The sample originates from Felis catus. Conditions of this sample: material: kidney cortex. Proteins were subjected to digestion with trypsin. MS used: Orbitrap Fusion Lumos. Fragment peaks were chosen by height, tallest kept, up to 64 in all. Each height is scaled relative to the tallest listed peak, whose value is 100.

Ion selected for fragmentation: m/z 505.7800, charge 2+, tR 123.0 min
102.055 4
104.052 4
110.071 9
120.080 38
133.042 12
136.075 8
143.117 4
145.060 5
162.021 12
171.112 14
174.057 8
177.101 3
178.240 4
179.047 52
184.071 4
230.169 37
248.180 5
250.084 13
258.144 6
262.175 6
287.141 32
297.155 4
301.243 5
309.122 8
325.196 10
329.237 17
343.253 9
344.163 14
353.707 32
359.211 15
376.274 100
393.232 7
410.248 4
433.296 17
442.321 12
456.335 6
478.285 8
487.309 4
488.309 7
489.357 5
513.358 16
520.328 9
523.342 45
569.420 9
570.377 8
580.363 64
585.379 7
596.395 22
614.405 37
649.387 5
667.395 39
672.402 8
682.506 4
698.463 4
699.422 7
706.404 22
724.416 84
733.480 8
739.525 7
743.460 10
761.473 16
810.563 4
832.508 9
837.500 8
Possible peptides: {"[Acetyl]-MLGSGFK[TMT6plex]": "99%"}
Modified residues: acetylation on the N-terminus and a TMT 6/10/11-plex tag on K7
Chemical formula: C43[13C]4H76N9[15N]O12S
Theoretical neutral mass: 1009.5469 Da
Mass error: -1.5 ppm
Cleavages seen: 6 of 6
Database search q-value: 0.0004
From protein: IST1 homolog (IST1, A0ABI7WBL2)
Protein's organism: Felis catus
Measured neutral mass: 1009.545 Da
Order not fixed by the main ion series: none
Ions assigned: imm M 104.05, imm F 120.08, int. LG-CO 143.12, int. GS 145.06, int. LG 171.11, b(1) 174.06, whole tag 230.17, int. LGS 258.14, b(2) 287.14, y(4)-H2O(2+) 325.20, b(3) 344.16, y(5)-H2O(2+) 353.71, y(1) 376.27, y(6)-H2O(2+) 410.25, y(2) 523.34, y(3) 580.36, y(4)-H2O 649.39, y(4) 667.40, y(5)-H2O 706.40, y(5) 724.42, y(6) 837.50